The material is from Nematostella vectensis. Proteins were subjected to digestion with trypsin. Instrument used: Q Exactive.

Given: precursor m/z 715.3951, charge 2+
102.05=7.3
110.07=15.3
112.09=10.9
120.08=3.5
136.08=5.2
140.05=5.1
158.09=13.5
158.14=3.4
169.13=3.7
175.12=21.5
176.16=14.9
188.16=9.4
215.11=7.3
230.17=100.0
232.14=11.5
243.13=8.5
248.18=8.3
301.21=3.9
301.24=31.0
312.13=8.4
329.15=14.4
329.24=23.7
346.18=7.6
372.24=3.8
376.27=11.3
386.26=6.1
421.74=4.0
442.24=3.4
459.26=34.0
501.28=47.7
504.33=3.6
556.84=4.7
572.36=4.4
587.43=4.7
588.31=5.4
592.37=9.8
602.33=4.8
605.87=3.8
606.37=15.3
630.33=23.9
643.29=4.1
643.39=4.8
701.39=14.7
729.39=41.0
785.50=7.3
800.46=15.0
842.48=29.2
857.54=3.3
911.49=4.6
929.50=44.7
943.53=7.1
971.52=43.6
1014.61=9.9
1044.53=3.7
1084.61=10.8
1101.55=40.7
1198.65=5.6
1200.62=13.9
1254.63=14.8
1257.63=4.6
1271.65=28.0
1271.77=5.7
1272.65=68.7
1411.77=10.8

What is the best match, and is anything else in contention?
(tmt)-VGDEVLEINGR (prob. 0.99)

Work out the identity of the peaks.
intact tag	230.17
b3	501.28
y8	929.50
b7	971.52
b5	729.39
y10	1101.55
y4	459.26
a1	301.24
b6	842.48
b4	630.33
b1	329.24
y1	175.12
y7	800.46
y6	701.39
y3-NH3	329.15
y1-NH3	158.09
y2	232.14
R-NH3 immonium	112.09
b8	1084.61
int. LE	243.13
y3	346.18
E immonium	102.05
y2-NH3	215.11
a7	943.53
b2	386.26
b9	1198.65
y5	588.31
a4	602.33
y8-H2O	911.49
y9	1044.53
y4-NH3	442.24

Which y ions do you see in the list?
y1, y2, y3, y4, y5, y6, y7, y8, y9 and y10.

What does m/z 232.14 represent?
You are looking at y2 at m/z 232.14, which corresponds to the last 2 residues (GR), charge 1+.

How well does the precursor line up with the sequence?
The calculated m/z is 715.3961, so the error is -1.3 ppm.

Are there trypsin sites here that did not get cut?
Missed cleavages: none.